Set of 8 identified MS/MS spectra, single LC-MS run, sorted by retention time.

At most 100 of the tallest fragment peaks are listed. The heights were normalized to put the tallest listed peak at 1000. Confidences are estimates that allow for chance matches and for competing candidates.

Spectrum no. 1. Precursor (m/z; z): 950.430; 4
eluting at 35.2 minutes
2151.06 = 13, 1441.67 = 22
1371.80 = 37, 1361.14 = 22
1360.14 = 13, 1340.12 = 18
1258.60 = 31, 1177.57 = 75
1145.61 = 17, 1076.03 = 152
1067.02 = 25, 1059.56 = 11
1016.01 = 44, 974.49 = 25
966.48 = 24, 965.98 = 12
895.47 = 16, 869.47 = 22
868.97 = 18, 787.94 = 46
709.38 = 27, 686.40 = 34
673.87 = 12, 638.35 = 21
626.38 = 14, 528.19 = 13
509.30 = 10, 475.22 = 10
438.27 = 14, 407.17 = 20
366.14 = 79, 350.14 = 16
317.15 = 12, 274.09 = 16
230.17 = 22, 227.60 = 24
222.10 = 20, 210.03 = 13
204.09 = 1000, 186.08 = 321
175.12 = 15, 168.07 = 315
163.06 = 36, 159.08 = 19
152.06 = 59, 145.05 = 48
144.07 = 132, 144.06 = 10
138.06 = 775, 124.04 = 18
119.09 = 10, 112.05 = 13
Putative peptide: [+229.1629]-AHAEAWHLYNSTYR plus an N-glycan near 1851 Da; its composition is open - very likely, 90%
Measured neutral mass: 3797.691 Da
Identified fragments: 138.06 ox HexNAc fragment, 144.07 ox HexNAc fragment, 168.07 ox HexNAc-2H2O, 175.12 y1, 186.08 ox HexNAc-H2O, 204.09 ox HexNAc, 230.17 cleaved tag, 366.14 ox HexHexNAc, 438.27 b2, 509.30 b3, 528.19 ox Hex2HexNAc, 638.35 b4, 709.38 b5, 895.47 b6, 974.49 Y0(2+), 1076.03 Y1(2+), 1145.61 b8, 1177.57 Y2(2+), 1258.60 Y3(2+), 2151.06 Y1

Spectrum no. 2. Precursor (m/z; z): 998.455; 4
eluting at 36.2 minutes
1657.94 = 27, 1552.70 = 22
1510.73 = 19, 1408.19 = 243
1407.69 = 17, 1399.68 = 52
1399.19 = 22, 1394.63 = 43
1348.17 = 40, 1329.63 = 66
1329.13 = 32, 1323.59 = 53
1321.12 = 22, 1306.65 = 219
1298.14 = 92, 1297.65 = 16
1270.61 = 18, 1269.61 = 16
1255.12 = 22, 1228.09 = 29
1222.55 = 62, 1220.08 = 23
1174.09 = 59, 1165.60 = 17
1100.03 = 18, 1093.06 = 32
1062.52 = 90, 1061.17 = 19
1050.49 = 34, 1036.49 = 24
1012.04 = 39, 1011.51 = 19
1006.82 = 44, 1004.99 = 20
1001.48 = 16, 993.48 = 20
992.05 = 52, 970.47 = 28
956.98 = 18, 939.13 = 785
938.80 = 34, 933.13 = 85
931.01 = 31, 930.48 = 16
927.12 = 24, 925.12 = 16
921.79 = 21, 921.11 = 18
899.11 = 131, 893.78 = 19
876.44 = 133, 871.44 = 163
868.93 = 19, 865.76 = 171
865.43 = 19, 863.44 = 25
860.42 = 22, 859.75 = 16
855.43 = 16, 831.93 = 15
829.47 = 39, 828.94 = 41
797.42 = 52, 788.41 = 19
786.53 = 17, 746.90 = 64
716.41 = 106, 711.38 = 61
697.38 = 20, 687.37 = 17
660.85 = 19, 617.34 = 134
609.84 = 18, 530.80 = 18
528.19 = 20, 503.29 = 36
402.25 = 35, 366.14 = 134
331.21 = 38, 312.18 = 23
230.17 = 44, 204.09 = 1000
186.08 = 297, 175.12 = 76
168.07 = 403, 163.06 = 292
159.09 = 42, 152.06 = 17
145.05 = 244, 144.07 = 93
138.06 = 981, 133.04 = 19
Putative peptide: [+229.1629]-AK[+229.1629]QC[+57.0215]NGTATC[+57.0215]WC[+57.0215]VNTAGVR carrying about 1379 Da of N-glycan of unsettled composition - very likely, 90%
Measured neutral mass: 3989.791 Da
Identified fragments: 133.04 immonium C(cam), 138.06 ox HexNAc fragment, 144.07 ox HexNAc fragment, 159.09 immonium W, 168.07 ox HexNAc-2H2O, 175.12 y1, 186.08 ox HexNAc-H2O, 204.09 ox HexNAc, 230.17 cleaved tag, 331.21 y3, 366.14 ox HexHexNAc, 402.25 y4, 503.29 y5, 528.19 ox Hex2HexNAc, 530.80 b5(2+), 609.84 b7(2+), 617.34 y6, 687.37 b9-NH3(2+), 716.41 y7, 786.53 b3, 860.42 b11-NH3(2+), 868.93 b11(2+), 871.44 Y0(3+), 876.44 y8, 939.13 Y1(3+), 1006.82 Y2(3+), 1062.52 y9, 1222.55 y10, 1306.65 Y0(2+), 1323.59 y11, 1394.63 y12, 1408.19 Y1(2+), 1552.70 y14

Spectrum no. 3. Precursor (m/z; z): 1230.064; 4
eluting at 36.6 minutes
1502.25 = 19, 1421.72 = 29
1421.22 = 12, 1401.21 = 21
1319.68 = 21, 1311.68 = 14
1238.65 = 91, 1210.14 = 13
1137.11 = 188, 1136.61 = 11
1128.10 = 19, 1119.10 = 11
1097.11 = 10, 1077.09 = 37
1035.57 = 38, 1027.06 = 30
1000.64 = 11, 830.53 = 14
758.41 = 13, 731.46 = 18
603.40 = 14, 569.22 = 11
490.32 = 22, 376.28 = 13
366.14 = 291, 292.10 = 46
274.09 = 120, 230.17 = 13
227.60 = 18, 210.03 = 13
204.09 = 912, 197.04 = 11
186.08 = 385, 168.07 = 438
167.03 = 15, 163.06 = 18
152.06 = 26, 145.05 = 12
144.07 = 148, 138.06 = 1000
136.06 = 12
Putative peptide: [+229.1629]-EASNHSSGAGLVQINK[+229.1629] plus an N-glycan near 2847 Da; its composition is open - very likely, 90%
Measured neutral mass: 4916.227 Da
Identified fragments: 138.06 ox HexNAc fragment, 144.07 ox HexNAc fragment, 168.07 ox HexNAc-2H2O, 186.08 ox HexNAc-H2O, 204.09 ox HexNAc, 230.17 cleaved tag, 274.09 ox NeuAc-H2O, 292.10 ox NeuAc, 366.14 ox HexHexNAc, 376.28 y1, 490.32 y2, 603.40 y3, 731.46 y4, 758.41 Y1(3+), 830.53 y5, 1000.64 y7, 1035.57 Y0(2+), 1137.11 Y1(2+), 1238.65 Y2(2+), 1319.68 Y3(2+)

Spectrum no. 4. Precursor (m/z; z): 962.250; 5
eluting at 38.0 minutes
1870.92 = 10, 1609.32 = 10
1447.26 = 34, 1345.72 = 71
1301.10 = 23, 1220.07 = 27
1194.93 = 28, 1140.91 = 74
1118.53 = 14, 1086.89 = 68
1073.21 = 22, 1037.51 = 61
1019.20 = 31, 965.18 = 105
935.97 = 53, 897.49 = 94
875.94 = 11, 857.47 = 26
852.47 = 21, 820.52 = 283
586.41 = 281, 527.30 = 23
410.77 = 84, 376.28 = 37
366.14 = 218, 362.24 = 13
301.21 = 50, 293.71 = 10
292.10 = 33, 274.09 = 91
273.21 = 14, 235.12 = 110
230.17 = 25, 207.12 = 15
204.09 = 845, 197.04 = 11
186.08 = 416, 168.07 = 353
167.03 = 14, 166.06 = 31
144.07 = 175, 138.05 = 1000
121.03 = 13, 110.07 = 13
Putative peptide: [+229.1629]-APEPVEIREN[+2319.8358]STDPHPIK[+229.1629] - very likely, 90%
Modifications: a TMT 6/10/11-plex tag on the N-terminus, an N-glycan of composition HexNAc6Hex5NeuAc1 on N10 and a TMT 6/10/11-plex tag on K18
Measured neutral mass: 4806.214 Da
Identified fragments: 110.07 immonium H, 138.05 ox HexNAc fragment, 144.07 ox HexNAc fragment, 168.07 ox HexNAc-2H2O, 186.08 ox HexNAc-H2O, 204.09 ox HexNAc, 207.12 int. PH-CO, 230.17 cleaved tag, 235.12 int. PH, 273.21 a1, 274.09 ox NeuAc-H2O, 292.10 ox NeuAc, 293.71 y3(2+), 301.21 b1, 362.24 y4(2+), 366.14 ox HexHexNAc, 376.28 y1, 410.77 y5(2+), 527.30 b3, 586.41 y3, 820.52 y5, 852.47 b6, 897.49 Y1(3+), 965.18 Y2(3+), 1019.20 Y3(3+), 1073.21 Y4(3+), 1345.72 Y1(2+), 1447.26 Y2(2+), 1609.32 Y4(2+)

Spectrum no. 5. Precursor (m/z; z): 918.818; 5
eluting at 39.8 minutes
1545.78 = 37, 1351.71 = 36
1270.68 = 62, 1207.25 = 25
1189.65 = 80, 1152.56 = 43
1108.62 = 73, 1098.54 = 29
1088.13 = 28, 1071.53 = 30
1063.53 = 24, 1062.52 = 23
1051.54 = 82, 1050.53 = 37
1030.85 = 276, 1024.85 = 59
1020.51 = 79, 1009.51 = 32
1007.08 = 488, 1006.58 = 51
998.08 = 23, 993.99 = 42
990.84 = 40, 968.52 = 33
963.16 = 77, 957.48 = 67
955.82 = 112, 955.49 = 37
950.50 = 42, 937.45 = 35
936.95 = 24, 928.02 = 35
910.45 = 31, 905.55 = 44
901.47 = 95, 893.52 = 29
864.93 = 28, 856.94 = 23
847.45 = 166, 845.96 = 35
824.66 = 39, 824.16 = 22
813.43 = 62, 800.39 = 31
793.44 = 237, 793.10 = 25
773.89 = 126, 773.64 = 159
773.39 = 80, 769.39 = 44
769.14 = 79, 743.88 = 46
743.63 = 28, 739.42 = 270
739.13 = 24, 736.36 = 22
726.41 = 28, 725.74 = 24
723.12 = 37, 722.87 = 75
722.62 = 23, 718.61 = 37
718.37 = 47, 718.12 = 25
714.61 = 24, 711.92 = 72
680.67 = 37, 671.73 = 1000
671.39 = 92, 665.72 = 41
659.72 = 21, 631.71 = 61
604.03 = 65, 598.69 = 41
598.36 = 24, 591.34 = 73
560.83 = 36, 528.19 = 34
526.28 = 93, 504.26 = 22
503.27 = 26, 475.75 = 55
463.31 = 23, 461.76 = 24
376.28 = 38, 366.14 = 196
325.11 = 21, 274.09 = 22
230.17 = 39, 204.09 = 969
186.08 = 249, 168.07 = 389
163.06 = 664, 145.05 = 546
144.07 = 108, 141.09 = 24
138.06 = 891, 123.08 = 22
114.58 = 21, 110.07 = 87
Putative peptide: [+229.1629]-FTFTSHTPGEHQIC[+57.0215]LHSN[+1702.5813]STK[+229.1629] - very likely, 90%
Modifications: a TMT 6/10/11-plex tag on the N-terminus, carbamidomethylation on C14, an N-glycan of composition HexNAc2Hex8 on N18 and a TMT 6/10/11-plex tag on K21
Measured neutral mass: 4589.054 Da
Identified fragments: 110.07 immonium H, 138.06 ox HexNAc fragment, 144.07 ox HexNAc fragment, 168.07 ox HexNAc-2H2O, 186.08 ox HexNAc-H2O, 204.09 ox HexNAc, 230.17 cleaved tag, 366.14 ox HexHexNAc, 376.28 y1, 475.75 b6(2+), 526.28 b7(2+), 528.19 ox Hex2HexNAc, 722.62 Y0(4+), 722.87 Y0(4+) isotope, 723.12 Y0(4+) 2nd isotope, 726.41 b4, 736.36 b11(2+), 773.39 Y1(4+), 773.64 Y1(4+) isotope, 773.89 Y1(4+) 2nd isotope, 800.39 b12(2+), 813.43 b5, 824.16 Y2(4+), 856.94 b13(2+), 910.45 y14-NH3(2+), 936.95 b14(2+), 937.45 b14(2+) isotope, 950.50 b6, 963.16 Y0(3+), 1030.85 Y1(3+), 1051.54 b7, 1098.54 Y2(3+), 1152.56 Y3(3+), 1270.68 y9-H2O, 1545.78 Y1(2+)

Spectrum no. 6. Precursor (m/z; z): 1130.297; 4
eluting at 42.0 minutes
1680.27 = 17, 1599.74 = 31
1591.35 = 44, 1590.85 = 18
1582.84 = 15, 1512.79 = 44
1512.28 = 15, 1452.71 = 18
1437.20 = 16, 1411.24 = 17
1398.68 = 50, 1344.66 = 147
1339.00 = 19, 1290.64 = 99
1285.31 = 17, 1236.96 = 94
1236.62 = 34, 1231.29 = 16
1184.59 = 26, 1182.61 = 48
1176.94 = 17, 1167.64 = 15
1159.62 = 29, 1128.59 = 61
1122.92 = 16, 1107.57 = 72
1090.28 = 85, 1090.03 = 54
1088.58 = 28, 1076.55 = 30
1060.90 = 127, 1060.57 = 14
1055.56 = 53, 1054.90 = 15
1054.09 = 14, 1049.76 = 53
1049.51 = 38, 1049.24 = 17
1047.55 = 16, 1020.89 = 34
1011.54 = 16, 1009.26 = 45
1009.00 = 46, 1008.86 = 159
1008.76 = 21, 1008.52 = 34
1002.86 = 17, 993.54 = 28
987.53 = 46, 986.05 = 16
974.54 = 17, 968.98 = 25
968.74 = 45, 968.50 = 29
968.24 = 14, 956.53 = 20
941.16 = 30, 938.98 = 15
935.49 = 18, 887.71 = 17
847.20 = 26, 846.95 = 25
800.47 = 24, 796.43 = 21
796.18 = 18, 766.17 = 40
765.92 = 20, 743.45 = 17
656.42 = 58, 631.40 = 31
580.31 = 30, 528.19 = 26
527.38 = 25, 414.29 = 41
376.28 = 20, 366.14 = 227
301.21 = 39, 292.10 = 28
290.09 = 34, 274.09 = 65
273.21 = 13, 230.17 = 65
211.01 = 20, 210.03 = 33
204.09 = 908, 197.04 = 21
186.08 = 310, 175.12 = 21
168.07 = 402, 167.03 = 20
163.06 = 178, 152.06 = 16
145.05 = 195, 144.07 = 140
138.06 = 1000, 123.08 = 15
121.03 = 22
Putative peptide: [+229.1629]-AILESGSSNAPWAVK[+229.1629]HPEEARNR plus an N-glycan near 1541 Da; its composition is open - very likely, 90%
Measured neutral mass: 4517.159 Da
Identified fragments: 138.06 ox HexNAc fragment, 144.07 ox HexNAc fragment, 168.07 ox HexNAc-2H2O, 175.12 y1, 186.08 ox HexNAc-H2O, 204.09 ox HexNAc, 230.17 cleaved tag, 273.21 a1, 301.21 b1, 366.14 ox HexHexNAc, 414.29 b2, 527.38 b3, 528.19 ox Hex2HexNAc, 656.42 b4, 743.45 b5, 800.47 b6, 956.53 b8-H2O, 968.24 Y5(4+), 968.50 Y5(4+) isotope, 968.74 Y5(4+) 2nd isotope, 968.98 Y5(4+) 3rd isotope, 974.54 b8, 993.54 y15-H2O(2+), 1054.09 b16(2+), 1060.90 Y1(3+), 1088.58 b9, 1128.59 Y2(3+), 1159.62 b10, 1182.61 Y3(3+), 1236.62 Y4(3+), 1236.96 Y4(3+) isotope, 1290.64 Y5(3+), 1590.85 Y1(2+), 1591.35 Y1(2+) isotope

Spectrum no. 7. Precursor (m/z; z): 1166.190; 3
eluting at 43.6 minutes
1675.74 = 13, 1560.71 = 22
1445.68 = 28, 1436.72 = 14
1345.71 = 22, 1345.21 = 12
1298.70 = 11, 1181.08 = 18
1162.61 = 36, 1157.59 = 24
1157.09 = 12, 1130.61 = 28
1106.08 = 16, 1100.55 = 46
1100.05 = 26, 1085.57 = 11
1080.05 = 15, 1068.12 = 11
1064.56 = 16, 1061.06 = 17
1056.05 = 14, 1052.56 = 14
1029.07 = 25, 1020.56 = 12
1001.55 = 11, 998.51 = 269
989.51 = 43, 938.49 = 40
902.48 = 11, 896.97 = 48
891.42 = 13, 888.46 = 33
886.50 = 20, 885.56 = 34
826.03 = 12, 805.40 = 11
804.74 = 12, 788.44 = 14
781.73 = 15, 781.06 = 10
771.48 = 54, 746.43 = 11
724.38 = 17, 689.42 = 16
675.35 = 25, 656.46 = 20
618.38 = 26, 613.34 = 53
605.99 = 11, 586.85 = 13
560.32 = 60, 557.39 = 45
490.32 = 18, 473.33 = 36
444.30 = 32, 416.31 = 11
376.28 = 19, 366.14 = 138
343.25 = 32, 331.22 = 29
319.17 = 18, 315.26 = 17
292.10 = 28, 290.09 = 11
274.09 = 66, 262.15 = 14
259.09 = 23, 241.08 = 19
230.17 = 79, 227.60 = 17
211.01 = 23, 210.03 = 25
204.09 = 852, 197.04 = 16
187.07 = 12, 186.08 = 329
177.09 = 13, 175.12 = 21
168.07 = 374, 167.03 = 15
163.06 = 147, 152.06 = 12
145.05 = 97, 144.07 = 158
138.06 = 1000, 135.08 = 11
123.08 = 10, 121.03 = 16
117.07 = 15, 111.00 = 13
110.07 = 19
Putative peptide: [+229.1629]-IFQANVSEDAAVGSR with an N-glycan of about 1703 Da, composition not settled, taking the precursor as the M+1 isotope peak - very likely, 90%
Measured neutral mass: 3495.548 Da
Identified fragments: 138.06 ox HexNAc fragment, 144.07 ox HexNAc fragment, 168.07 ox HexNAc-2H2O, 175.12 y1, 186.08 ox HexNAc-H2O, 187.07 int. DA, 204.09 ox HexNAc, 230.17 cleaved tag, 262.15 y2, 315.26 a1, 319.17 y3, 343.25 b1, 366.14 ox HexHexNAc, 490.32 b2, 560.32 y6, 618.38 b3, 675.35 y7, 689.42 b4, 891.42 y9, 896.97 Y0(2+), 998.51 Y1(2+), 1100.05 Y2(2+), 1100.55 Y2(2+) isotope, 1181.08 Y3(2+)

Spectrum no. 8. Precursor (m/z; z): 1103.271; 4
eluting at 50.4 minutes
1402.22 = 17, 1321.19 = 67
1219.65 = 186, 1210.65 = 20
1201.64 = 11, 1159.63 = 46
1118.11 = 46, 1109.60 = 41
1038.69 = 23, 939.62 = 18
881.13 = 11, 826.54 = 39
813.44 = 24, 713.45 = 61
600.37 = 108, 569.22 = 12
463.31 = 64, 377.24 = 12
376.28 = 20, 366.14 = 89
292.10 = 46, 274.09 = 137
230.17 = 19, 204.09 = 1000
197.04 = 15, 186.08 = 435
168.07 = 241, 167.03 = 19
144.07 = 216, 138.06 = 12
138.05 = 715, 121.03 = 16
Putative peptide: [+229.1629]-FTC[+57.0215]NQTTDVIIIHSK[+229.1629] plus an N-glycan near 2175 Da; its composition is open - very likely, 90%
Measured neutral mass: 4409.055 Da
Identified fragments: 138.05 ox HexNAc fragment, 144.07 ox HexNAc fragment, 168.07 ox HexNAc-2H2O, 186.08 ox HexNAc-H2O, 204.09 ox HexNAc, 230.17 cleaved tag, 366.14 ox HexHexNAc, 376.28 y1, 377.24 b1, 463.31 y2, 600.37 y3, 713.45 y4, 813.44 Y1(3+), 826.54 y5, 881.13 Y2(3+), 939.62 y6, 1038.69 y7, 1118.11 Y0(2+), 1219.65 Y1(2+), 1321.19 Y2(2+), 1402.22 Y3(2+)

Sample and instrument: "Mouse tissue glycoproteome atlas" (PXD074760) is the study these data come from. The sample material stems from Mus musculus. Experimental condition: strain: C57BL/6N; material: small intestine; extract: glycopeptide enriched (ZIC-HILIC); sex: 5 male and 5 female mice plus pooled reference in one TMT set. Digestion enzyme: trypsin. The peptide ions were fragmented by HCD; the mass spectrometer was Orbitrap Exploris 240.